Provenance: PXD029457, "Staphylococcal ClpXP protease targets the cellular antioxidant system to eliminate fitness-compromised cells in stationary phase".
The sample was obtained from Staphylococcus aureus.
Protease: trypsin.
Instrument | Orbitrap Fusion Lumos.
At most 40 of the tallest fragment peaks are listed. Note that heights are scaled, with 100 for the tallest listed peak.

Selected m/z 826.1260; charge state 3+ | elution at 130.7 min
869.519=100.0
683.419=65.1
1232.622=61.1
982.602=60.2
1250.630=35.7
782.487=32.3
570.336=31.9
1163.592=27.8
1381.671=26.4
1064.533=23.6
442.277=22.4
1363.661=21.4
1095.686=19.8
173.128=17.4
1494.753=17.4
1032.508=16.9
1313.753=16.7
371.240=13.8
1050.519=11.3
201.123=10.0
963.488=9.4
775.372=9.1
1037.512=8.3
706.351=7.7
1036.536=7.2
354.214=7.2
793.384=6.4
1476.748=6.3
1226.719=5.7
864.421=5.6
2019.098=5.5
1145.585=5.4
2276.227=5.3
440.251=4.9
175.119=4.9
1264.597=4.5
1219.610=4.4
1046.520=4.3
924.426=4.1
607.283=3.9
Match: TVGSLPSHDGLVSMLLSVLQAPVR, almost certain, 99%
Chemical formula: C109H186N30O33S
Backbone bonds with an ion: 14 of 23
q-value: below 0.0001
From protein: Large ribosomal subunit protein uL10 (rplJ, P66048)
Taxon: Staphylococcus aureus
Fragment assignments:
869.519=100.0 (y8)
683.419=65.1 (y6)
1232.622=61.1 (b13-H2O)
982.602=60.2 (y9)
1250.630=35.7 (b13)
782.487=32.3 (y7)
570.336=31.9 (y5)
1163.592=27.8 (b12)
1381.671=26.4 (b14)
1064.533=23.6 (b11)
442.277=22.4 (y4)
1363.661=21.4 (b14-H2O)
1095.686=19.8 (y10)
173.128=17.4 (a2)
1494.753=17.4 (b15)
1032.508=16.9 (unassigned)
1313.753=16.7 (y12)
371.240=13.8 (y3)
1050.519=11.3 (unassigned)
201.123=10.0 (b2)
963.488=9.4 (unassigned)
775.372=9.1 (unassigned)
1037.512=8.3 (unassigned)
706.351=7.7 (unassigned)
1036.536=7.2 (a11)
354.214=7.2 (y3-NH3)
793.384=6.4 (unassigned)
1476.748=6.3 (b15-H2O)
1226.719=5.7 (y11)
864.421=5.6 (unassigned)
2019.098=5.5 (y19)
1145.585=5.4 (b12-H2O)
2276.227=5.3 (y22)
440.251=4.9 (b5-H2O)
175.119=4.9 (y1)
1264.597=4.5 (unassigned)
1219.610=4.4 (unassigned)
1046.520=4.3 (b11-H2O)
924.426=4.1 (unassigned)
607.283=3.9 (internal-PSHDGL)